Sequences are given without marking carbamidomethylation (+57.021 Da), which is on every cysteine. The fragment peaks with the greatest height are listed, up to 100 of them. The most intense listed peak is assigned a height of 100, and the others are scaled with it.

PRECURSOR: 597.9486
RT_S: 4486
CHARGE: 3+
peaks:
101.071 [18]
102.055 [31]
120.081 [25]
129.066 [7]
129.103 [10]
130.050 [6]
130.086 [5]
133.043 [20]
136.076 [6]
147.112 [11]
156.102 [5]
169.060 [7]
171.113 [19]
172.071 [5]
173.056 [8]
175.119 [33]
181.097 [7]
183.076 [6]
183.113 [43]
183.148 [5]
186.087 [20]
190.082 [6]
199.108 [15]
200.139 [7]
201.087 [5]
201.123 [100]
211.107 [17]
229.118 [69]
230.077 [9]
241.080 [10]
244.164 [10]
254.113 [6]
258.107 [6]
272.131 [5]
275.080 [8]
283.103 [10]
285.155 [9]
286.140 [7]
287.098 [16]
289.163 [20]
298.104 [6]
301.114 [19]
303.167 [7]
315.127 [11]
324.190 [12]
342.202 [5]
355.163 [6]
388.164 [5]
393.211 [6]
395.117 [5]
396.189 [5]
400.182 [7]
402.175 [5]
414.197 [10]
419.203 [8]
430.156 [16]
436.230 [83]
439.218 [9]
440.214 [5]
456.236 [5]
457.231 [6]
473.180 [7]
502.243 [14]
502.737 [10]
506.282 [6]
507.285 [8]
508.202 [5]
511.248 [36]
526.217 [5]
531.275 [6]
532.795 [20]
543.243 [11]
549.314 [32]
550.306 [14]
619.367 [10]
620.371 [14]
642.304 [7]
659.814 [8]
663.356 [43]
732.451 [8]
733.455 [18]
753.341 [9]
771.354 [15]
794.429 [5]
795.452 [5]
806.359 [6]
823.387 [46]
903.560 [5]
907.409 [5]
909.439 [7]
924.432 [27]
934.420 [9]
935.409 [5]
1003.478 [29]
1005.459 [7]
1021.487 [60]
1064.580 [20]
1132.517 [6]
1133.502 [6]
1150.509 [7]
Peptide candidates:
1. EVLDGQEPTCNIFNR (0.99)
Mods: only the fixed ones | Elemental formula: C75H118N22O27S | Monoisotopic mass: 1790.8257 Da | Explained intensity: 67% | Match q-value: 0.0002 | Measured neutral mass: 1790.824 Da
Assigned peaks:
imm Q: 101.07
a_1: 102.06
imm F: 120.08
imm C(cam): 133.04
internal PT-CO: 171.11
internal DG: 173.06
y_1: 175.12
internal PT-H2O: 181.10
internal GQ: 186.09
internal PT: 199.11
a_2: 201.12
b_2-H2O: 211.11
b_2: 229.12
internal QE: 258.11
y_2-NH3: 272.13
internal CN: 275.08
internal LDG: 286.14
y_2: 289.16
internal DGQ: 301.11
b_3-H2O: 324.19
b_3: 342.20
internal QEP: 355.16
internal CNI: 388.16
internal LDGQ: 414.20
y_3-NH3: 419.20
internal DGQE: 430.16
y_3: 436.23
b_4-H2O: 439.22
b_4: 457.23
internal PTCN: 473.18
y_8-H2O(2+): 502.24
y_8-NH3(2+): 502.74
y_8(2+): 511.25
y_4: 549.31
b_6: 642.30
y_5: 663.36
b_7-H2O: 753.34
b_7: 771.35
y_6-NH3: 806.36
y_6: 823.39
y_7-NH3: 907.41
y_7: 924.43
y_8-H2O: 1003.48
y_8: 1021.49
y_9-H2O: 1132.52
y_9-NH3: 1133.50

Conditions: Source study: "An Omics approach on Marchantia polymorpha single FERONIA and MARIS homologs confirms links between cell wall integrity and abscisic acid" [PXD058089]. Taxonomy: Marchantia polymorpha. Sample details: run type: fraction series; material: thallus with rhizoids; pooled conditions: Tak-1, Tak-2, Mpfer-1, Mpmri-1; extract: strong cation exchange fractionation; fraction: SCX fraction 5. The proteins had been digested by trypsin. The spectra come from Q Exactive Plus, and fragmentation was by HCD.